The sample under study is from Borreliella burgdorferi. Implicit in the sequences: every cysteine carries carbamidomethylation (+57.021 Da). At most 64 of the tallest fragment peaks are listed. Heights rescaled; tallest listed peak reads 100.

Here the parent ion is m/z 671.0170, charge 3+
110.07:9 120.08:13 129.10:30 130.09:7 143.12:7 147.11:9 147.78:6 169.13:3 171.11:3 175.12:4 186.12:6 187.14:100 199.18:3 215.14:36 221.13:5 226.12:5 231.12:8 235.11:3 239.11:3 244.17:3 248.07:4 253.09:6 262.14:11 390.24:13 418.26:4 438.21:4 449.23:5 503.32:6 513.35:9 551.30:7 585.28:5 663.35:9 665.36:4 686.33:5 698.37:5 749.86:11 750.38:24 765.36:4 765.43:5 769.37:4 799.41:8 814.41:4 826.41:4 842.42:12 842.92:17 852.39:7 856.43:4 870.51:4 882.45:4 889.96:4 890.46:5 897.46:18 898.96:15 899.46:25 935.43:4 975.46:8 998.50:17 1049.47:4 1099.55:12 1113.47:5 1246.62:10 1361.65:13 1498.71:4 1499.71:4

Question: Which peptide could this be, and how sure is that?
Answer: {"TLIGKHDFTTFSCIKDK": "confident, 99%"}

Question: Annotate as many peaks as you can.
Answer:
110.07  imm H
120.08  imm F
129.10  y1-H2O
130.09  y1-NH3
143.12  internal IG-CO
147.11  y1
171.11  internal IG
186.12  internal GK
187.14  a2
215.14  b2
235.11  internal FS
248.07  internal SC
253.09  internal HD
262.14  y2
390.24  y3
438.21  internal GKHD
449.23  y7++
503.32  y4
663.35  y5
749.86  y12++
750.38  y6
765.43  b7
842.42  y14++
842.92  y14++ isotope
889.96  y15-H2O++
890.46  y15-H2O++ isotope
897.46  y7
898.96  y15++
899.46  y15++ isotope
998.50  y8
1099.55  y9
1246.62  y10
1361.65  y11
1498.71  y12
1499.71  y12 isotope

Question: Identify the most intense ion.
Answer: The ion at m/z 187.14 is a2, corresponding to the first 2 residues (TL), charge 1+, minus CO.

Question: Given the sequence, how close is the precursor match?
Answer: +2.3 ppm, based on a calculated m/z of 671.0154.